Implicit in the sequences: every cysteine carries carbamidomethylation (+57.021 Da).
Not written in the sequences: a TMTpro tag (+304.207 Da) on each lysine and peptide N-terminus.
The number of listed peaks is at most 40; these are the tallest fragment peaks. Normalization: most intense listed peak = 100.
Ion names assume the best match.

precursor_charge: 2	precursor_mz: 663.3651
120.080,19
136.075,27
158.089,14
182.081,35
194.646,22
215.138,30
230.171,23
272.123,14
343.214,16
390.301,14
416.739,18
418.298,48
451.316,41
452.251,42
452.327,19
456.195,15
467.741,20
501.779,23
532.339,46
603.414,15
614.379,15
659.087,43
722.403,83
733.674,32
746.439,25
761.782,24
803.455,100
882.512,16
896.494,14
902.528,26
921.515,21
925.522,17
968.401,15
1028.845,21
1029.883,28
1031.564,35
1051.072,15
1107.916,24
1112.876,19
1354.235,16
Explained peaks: y_1 +Y 182.081 | b_1 +L 418.298 | b_2 +N 532.339 | b_4 +VD 746.439 | b_5 +G 803.455 | b_6 +V 902.528 | b_7 +E 1031.564 | b_3-NH3 614.379 | a_1 390.301 | a_3 603.414 | int VDG 272.123 | Y immonium 136.075
Match: LNVDGVEIY [confident]
Calculated monoisotopic mass: 1324.7199 Da
Error: -3.2 ppm
Share of listed intensity explained: 37%
Bond coverage: 7 of 8
Measured neutral mass: 1324.716 Da
Termini: one end was not made by the enzyme

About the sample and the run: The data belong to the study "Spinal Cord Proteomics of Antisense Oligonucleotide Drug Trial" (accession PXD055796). Sample species: Homo sapiens. Recorded for this sample: run type: fraction series; material: spinal cord tissue; extract: high-pH reversed-phase peptide fraction; fraction: 62. The proteins underwent trypsin digestion. The spectra come from Orbitrap Astral, and fragmentation was by HCD.